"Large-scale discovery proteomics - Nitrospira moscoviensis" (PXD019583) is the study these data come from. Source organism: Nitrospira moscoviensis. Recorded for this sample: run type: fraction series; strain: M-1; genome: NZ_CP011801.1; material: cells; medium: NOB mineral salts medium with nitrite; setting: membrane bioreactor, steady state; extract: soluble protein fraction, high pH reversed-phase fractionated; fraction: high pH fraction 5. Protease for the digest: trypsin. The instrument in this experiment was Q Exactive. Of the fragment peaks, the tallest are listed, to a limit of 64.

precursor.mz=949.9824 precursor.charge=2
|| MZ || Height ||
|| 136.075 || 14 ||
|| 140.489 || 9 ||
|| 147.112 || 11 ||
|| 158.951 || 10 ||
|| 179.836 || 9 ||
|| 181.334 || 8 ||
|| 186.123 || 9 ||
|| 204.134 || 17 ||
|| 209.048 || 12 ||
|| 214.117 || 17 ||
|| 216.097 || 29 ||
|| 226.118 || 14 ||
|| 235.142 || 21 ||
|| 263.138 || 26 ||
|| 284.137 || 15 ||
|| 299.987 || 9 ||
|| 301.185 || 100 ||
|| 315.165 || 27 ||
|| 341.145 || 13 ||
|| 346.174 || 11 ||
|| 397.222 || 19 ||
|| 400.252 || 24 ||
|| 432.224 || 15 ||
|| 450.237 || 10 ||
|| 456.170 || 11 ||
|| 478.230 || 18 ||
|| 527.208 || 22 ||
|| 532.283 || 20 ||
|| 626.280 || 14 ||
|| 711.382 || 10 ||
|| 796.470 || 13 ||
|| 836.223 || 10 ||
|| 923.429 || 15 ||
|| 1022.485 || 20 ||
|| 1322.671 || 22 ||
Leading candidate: VYTNVPQDDAPWIVPGK, secure
Mods: none
Molecular formula: C88H131N21O26
Precursor mass error: -3.8 ppm
Matched intensity: 75%
Cleavages seen: 8 of 16
Protein match: Putative Membrane-fusion protein of multidrug efflux transporter (NITMOv2_1476, A0A0K2GAD8)
Residues: 224-240
Organism: Nitrospira moscoviensis
Precursor neutral mass: 1897.950 Da
Order taken from the database: V1-Y2, T3-N4, P6-A10, P11-I13
Peak assignments: 136.075 is immonium Y, 147.112 is y1, 186.123 is y2-H2O, 204.134 is y2, 214.117 is int NV, 216.097 is int TN, 226.118 is int PQ, 235.142 is a2, 263.138 is b2, 284.137 is int PW, 301.185 is y3, 315.165 is int TNV, 341.145 is int PQD, 346.174 is b3-H2O, 397.222 is int PWI, 400.252 is y4, 450.237 is a4, 456.170 is int PQDD, 478.230 is b4, 527.208 is int PQDDA, 711.382 is y13++, 796.470 is y7, 1322.671 is y12